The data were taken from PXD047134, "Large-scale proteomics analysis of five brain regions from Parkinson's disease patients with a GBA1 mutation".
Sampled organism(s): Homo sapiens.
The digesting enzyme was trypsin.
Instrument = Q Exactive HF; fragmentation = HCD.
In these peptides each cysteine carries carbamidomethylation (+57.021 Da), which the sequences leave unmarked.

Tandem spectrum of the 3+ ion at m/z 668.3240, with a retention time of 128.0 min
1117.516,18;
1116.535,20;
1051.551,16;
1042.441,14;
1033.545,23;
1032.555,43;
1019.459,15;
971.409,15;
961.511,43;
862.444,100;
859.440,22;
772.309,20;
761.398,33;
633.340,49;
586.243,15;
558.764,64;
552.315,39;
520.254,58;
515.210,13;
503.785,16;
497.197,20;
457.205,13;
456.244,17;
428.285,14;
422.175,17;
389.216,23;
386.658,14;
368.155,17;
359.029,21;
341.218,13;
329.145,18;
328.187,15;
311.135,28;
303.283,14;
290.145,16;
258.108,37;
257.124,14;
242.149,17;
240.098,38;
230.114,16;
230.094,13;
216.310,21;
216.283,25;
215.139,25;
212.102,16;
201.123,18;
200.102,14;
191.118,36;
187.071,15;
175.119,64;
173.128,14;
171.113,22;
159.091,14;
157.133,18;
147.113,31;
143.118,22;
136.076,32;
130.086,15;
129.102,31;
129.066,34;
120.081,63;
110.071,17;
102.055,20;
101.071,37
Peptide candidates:
1. EQAGEAEGAQAVTQLMVDR 99%
Modifications: none
Matched intensity: 56%
Bonds covered: 14 of 18
Protein: AP-3 complex subunit delta-1 (AP3D1, O14617)
Residues: 538-556
Protein's organism: Homo sapiens
Peak labels:
| m/z | ion |
|---|---|
| 101.071 | Q immonium |
| 102.055 | a1 |
| 129.066 | int AG |
| 143.118 | int AV-CO |
| 171.113 | int AV |
| 173.128 | int VT-CO |
| 175.119 | y1 |
| 187.071 | int GE |
| 200.102 | int QA |
| 201.123 | int VT |
| 230.114 | a2 |
| 240.098 | b2-H2O |
| 242.149 | int QL |
| 257.124 | int QAG |
| 258.108 | b2 |
| 290.145 | y2 |
| 311.135 | b3-H2O |
| 329.145 | b3 |
| 368.155 | b4-H2O |
| 389.216 | y3 |
| 497.197 | b5-H2O |
| 515.210 | b5 |
| 520.254 | y4 |
| 586.243 | b6 |
| 633.340 | y5 |
| 761.398 | y6 |
| 772.309 | b8 |
| 862.444 | y7 |
| 961.511 | y8 |
| 971.409 | b10 |
| 1032.555 | y9 |
| 1042.441 | b11 |